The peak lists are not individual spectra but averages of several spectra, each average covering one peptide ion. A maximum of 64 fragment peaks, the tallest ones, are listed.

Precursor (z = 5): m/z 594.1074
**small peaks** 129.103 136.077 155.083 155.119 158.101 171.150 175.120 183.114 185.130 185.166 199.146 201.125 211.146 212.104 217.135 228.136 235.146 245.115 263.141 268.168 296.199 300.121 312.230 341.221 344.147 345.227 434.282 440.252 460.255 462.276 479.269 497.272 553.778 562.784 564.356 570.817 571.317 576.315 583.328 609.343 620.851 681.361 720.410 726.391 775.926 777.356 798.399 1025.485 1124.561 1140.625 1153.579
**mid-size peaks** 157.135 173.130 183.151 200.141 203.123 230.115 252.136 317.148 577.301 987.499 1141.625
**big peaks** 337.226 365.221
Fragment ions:
175.120 y1+ +R
201.125 b2+ +TV
576.315 b11++
245.115 y2-NH3+
183.114 b2-H2O+
296.199 b3-H2O+
775.926 b15-NH3++
173.130 a2+
136.077 Imm-Y
Candidate sequences:
1. TVIN[Deamidated]N[Deamidated]KPVALVVMDAFGKYTHFADASR - tentative

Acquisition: The sample under study is from Escherichia coli. The technique used to fragment the peptides was HCD.